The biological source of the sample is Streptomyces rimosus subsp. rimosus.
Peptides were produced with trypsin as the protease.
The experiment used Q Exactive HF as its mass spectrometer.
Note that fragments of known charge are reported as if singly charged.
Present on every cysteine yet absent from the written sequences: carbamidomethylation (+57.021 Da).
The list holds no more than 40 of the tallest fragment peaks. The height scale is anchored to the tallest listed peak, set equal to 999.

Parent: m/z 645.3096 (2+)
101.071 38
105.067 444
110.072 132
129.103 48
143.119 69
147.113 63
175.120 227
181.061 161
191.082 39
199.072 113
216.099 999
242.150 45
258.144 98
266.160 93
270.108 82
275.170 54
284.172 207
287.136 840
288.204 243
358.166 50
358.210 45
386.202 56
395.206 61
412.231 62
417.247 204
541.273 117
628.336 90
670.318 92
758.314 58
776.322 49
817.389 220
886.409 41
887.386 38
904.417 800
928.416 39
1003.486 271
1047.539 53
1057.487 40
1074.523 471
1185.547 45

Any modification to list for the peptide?
The answer is no.

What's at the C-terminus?
K, lysine.

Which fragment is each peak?
m/z 147.11: y1 +K
m/z 284.17: y2 +H
m/z 412.23: y3 +Q
m/z 541.27: y4 +E
m/z 670.32: y5 +E
m/z 817.39: y6 +F
m/z 904.42: y7 +S
m/z 1003.49: y8 +V
m/z 1074.52: y9 +A
m/z 216.10: b2 +SQ
m/z 287.14: b3 +A
m/z 386.20: b4 +V
m/z 129.10: y1-H2O
m/z 266.16: y2-H2O
m/z 395.21: y3-NH3
m/z 886.41: y7-H2O
m/z 887.39: y7-NH3
m/z 1185.55: y10-NH3
m/z 199.07: b2-NH3
m/z 270.11: b3-NH3
m/z 358.21: a4
m/z 258.14: int. AVS
m/z 101.07: imm(Q)
m/z 110.07: imm(H)

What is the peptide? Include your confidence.
SQAVSFEEQHK
How sure: very high
Competing matches: none

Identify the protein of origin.
Thiol:disulfide interchange protein CycY (cycY, A0ABY3Z4K3), residues 131 to 141.